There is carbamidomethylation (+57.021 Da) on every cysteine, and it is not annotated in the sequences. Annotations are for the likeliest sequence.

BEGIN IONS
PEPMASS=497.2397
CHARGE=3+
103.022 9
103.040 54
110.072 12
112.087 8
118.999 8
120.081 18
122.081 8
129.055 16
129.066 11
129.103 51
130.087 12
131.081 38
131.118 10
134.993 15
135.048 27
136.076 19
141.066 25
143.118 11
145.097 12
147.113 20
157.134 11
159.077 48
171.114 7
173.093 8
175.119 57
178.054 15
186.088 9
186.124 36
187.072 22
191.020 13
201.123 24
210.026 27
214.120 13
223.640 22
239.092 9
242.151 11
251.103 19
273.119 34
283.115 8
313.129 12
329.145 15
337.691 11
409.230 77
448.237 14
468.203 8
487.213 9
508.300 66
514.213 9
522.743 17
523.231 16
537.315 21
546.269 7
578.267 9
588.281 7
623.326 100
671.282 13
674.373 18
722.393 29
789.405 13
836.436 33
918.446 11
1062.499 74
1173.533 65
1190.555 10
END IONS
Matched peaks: y1+ = 147.113, y4+ = 537.315, y5+ = 674.373, y5++ = 337.691, y6+ = 789.405, y7+ = 918.446, y9+ = 1062.499, y10+ = 1190.555, b2+ = 187.072, y1-H2O+ = 129.103, y1-NH3+ = 130.087, y9-H2O++ = 522.743, y10-NH3+ = 1173.533, a2+ = 159.077, int QGS = 273.119, imm. H = 110.072, imm. R-NH3 = 112.087, imm. F = 120.081
Best match: ADLQGSEDHSFRK (near certain, 99%)
Modified residues: none; Formula: C62H96N20O23; Monoisotopic mass: 1488.6957 Da; Bond coverage: 8 of 12; Neutral mass: 1488.697 Da; Residues the ladder does not order: A1-D2, G5-S6, S10-R12

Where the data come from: The study covers Chlamydomonas reinhardtii and Saccharomyces cerevisiae. The study asks how the ER membrane protein Ema19 affects the fate of mitochondrial precursor proteins that fail to be imported in yeast. Recorded for this sample: material: cell lysate; medium: full medium with 2% glucose; extract: GFP-Trap co-immunoprecipitation, on-bead tryptic digest. The sample was digested using trypsin. MS/MS acquired on Q Exactive HF. Where isotope peaks gave a fragment's charge, it was converted to its singly charged m/z.